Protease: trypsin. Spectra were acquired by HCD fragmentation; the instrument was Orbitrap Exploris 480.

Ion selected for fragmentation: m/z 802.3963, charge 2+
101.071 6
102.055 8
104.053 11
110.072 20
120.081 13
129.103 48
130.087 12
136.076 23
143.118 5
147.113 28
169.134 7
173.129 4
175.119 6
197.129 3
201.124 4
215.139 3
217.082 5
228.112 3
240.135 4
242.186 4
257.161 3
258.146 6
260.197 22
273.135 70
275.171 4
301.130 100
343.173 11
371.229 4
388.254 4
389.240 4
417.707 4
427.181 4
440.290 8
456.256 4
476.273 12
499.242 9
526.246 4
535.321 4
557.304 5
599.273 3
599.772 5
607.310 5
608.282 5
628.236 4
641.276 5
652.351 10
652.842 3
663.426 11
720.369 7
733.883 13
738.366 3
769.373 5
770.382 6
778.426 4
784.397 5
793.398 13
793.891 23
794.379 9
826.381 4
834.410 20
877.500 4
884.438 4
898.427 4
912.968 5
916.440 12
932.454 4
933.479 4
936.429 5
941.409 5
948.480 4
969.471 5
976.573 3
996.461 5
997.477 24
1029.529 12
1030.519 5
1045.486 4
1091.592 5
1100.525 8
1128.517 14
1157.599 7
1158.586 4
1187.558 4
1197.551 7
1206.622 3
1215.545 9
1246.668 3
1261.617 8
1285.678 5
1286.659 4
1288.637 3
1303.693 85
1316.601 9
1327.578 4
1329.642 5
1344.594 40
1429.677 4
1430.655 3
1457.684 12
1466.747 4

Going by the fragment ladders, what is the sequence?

The precursor, m/z 802.3963 with charge state 2+, has neutral mass 1602.778 Da.

The y series goes from the C-terminus, and its starting value is water plus a proton (19.018):
y1 147.113: +128.095 = K
y2 260.197: +113.084 = L/I
y3 389.240: +129.043 = E
y4 476.273: +87.033 = S
y5 607.310: +131.037 = M
y6 770.382: +163.072 = Y
y(n) 1261.617: +491.235 = unidentified residues
Remainder from the last y ion to MH+: 342.17 = perhaps R + W (order unknown)

b series, read from the N-terminus, starting from a proton (1.007):
b(n) 343.173: +342.166 = perhaps R + W (order unknown)
b(n) 456.256: +113.083 = L/I
b(n) 557.304: +101.048 = T
b(n) 720.369: +163.065 = Y
b(n) 834.410: +114.041 = N
b(n) 997.477: +163.067 = Y
b(n) 1128.517: +131.040 = M
b(n) 1215.545: +87.028 = S
b(n) 1344.594: +129.049 = E
b(n) 1457.684: +113.090 = L/I
Going from the last b ion to the whole peptide (MH+ minus water): 128.09 = K

These steps get as far as (342.166 Da)LTYNYMSELK, leaving the gaps open. Mass does not tell L from I, so L stands for either.

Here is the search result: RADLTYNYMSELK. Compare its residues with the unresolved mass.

RAD weighs 342.165, for the gap of 342.166.
Its calculated mass is 1602.771 Da, and the precursor gives 1602.778.

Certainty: 99%
Matched peaks: E immonium (102.055), M immonium (104.053), y1-H2O (129.103), y1-NH3 (130.087), Y immonium (136.076), y1 (147.113), y2-H2O (242.186), y2 (260.197), b3 (343.173), y3-H2O (371.229), y3 (389.240), b7²⁺ (417.707), b4 (456.256), y4 (476.273), b8²⁺ (499.242), b5 (557.304), b10-H2O²⁺ (599.273), b10-NH3²⁺ (599.772), y5 (607.310), b10²⁺ (608.282), b6 (720.369), y6 (770.382), precursor-H2O²⁺ (793.398), b7 (834.410), b8 (997.477), a9 (1100.525), b9 (1128.517), a10 (1187.558), b10 (1215.545), y10 (1261.617), a11 (1316.601), b11-NH3 (1327.578), b11 (1344.594), y12-H2O (1429.677), y12-NH3 (1430.655), b12 (1457.684)
Apparently also in the isolation window: HYPDDVVDKFIQK (2+), giving y2 (275.171), b2 (301.130), y3 (388.254), b5 (628.236), b7 (826.381), y11 (1303.693), b11 (1329.642), y12 (1466.747)